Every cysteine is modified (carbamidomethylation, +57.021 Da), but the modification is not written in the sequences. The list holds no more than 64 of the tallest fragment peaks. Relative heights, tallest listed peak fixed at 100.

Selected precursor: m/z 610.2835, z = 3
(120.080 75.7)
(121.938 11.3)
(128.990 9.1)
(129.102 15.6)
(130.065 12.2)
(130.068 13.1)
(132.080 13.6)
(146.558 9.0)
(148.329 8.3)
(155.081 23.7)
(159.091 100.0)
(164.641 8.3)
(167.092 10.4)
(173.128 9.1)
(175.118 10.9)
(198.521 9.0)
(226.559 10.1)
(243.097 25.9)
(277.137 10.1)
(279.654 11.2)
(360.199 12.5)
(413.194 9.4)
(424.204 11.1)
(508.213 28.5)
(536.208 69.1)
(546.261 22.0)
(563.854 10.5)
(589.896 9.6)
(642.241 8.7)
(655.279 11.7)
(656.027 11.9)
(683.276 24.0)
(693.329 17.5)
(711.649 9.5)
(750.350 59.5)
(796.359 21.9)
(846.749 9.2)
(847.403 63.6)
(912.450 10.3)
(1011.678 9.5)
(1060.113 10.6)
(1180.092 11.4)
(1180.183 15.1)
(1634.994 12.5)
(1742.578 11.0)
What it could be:
1. (+26.02)-DEAGHFLWPGFGENAR (highly likely, 85%)
Modifications: an acetaldehyde adduct on the N-terminus; Error: -2.3 ppm; Backbone bonds with an ion: 9 of 15; Protein's organism: Homo sapiens; Neutral mass: 1827.829 Da
Peak annotations: 159.091 (W immonium), 120.080 (F immonium), 536.208 (b5+), 847.403 (y8+), 750.350 (y7+), 508.213 (a5+), 243.097 (a2+), 683.276 (b6+), 155.081 (int PG), 546.261 (y5+), 796.359 (b7+), 693.329 (y6+), 360.199 (y3+), 655.279 (a6+), 424.204 (y8++), 175.118 (y1+), 413.194 (int AGHF)

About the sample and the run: Sample: Homo sapiens. Experimental condition: strain: OCI-AML5; material: cells. Proteins were proteolysed with trypsin. Spectra were acquired by HCD fragmentation; the instrument was Q Exactive HF.